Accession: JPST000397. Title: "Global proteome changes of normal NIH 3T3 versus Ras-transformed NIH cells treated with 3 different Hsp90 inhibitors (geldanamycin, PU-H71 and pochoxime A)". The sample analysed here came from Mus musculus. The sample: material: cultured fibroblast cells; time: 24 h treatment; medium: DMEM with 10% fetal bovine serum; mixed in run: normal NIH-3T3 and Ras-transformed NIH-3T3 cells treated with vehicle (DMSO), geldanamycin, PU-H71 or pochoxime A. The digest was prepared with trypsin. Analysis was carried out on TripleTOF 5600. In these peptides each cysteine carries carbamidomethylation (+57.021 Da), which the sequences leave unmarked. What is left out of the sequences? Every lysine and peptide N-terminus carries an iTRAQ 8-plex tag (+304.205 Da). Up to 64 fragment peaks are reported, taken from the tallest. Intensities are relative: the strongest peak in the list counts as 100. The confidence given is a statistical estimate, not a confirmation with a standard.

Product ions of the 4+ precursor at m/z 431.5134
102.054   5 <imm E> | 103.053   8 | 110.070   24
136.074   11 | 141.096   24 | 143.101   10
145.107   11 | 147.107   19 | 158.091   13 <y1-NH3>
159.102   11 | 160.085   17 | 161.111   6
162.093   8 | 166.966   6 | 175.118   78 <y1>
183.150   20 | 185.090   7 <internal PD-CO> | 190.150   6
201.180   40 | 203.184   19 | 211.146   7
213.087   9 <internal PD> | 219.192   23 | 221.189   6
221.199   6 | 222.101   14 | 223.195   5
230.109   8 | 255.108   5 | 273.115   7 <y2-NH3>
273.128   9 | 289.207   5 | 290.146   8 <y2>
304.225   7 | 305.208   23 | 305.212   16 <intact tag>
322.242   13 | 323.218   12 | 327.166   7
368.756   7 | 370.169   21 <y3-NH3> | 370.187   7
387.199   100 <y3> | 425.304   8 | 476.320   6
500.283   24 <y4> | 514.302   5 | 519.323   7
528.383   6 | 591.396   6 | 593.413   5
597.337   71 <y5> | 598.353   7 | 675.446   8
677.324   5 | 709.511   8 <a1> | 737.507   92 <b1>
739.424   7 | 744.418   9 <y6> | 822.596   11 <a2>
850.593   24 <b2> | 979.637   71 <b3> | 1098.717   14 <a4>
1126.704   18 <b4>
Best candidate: KIEFPLPDR
Assignment confidence: confident, 99%
Competing matches: none close
PTMs: only the fixed ones
Elemental formula: C66[13C]14H131N19[15N]2O20
Share of listed intensity explained: 56%
Backbone bonds with an ion: 8 of 8
Protein: 26S proteasome regulatory subunit 6B (Psmc4, P54775)
Species: Mus musculus
Measured neutral mass: 1722.024 Da
Order taken from the database: none